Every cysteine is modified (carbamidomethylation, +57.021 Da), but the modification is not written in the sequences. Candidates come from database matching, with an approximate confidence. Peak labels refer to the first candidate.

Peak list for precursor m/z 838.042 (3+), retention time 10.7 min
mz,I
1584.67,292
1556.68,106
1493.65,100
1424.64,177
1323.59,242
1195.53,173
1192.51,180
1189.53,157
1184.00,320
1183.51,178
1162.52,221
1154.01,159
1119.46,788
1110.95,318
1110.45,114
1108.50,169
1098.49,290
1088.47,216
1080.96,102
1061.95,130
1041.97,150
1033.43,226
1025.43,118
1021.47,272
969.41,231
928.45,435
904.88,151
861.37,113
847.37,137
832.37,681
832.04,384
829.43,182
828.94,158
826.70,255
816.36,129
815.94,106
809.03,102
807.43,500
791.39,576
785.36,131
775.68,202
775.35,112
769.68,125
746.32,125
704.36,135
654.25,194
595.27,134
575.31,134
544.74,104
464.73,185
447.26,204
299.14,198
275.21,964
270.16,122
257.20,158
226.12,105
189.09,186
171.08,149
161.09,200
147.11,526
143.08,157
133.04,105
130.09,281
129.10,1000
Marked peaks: y1 at 147.11, y2 at 275.21, y4 at 447.26, y5 at 575.31, y6 at 704.36, y7 at 791.39, y8 at 928.45, y8++ at 464.73, y9 at 1088.47, y9++ at 544.74, y10 at 1189.53, y10++ at 595.27, y13++ at 746.32, y19++ at 1098.49, y20++ at 1162.52, y20+++ at 775.35, y21+++ at 809.03, b2 at 189.09, b9 at 1021.47, b10 at 1108.50, b11 at 1195.53, b12 at 1323.59, b13 at 1424.64, b14 at 1584.67, b15++ at 861.37, b16++ at 904.88, b17++ at 969.41, b18++ at 1033.43, b19++ at 1061.95, b20++ at 1119.46, b21++ at 1183.51, y1-H2O at 129.10, y1-NH3 at 130.09, y2-H2O at 257.20, y20-NH3++ at 1154.01, b2-H2O at 171.08, b3-H2O at 299.14, b20-H2O++ at 1110.45, b20-NH3++ at 1110.95, a2 at 161.09, a14 at 1556.68, parent-H2O+++ at 832.04, parent-NH3+++ at 832.37, Imm-C(cam) at 133.04, y20+++ isotope at 775.68, b21++ isotope at 1184.00
Call: STQNSFRAESSQTCHSEQGDKK - 0.99
PTMs: only the fixed ones
Formula: C99H158N34O41S
Cleavages seen: 16 of 21
Source protein: ATP-dependent DNA helicase Q1 (RECQL, P46063)
Position in protein: 593-614
Observed mass: 2511.104 Da
Residues whose order the peaks leave open: N4-E9

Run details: The sample analysed here came from Homo sapiens. Recorded for this sample: clinical group: histologically normal; time: adult; material: natural killer cells; extract: basic reversed-phase peptide fractionation; method: basic reversed-phase fractionation, LTQ Orbitrap Elite; fraction: 02. The peptides come from proteins digested with trypsin. Peptides were fragmented with HCD.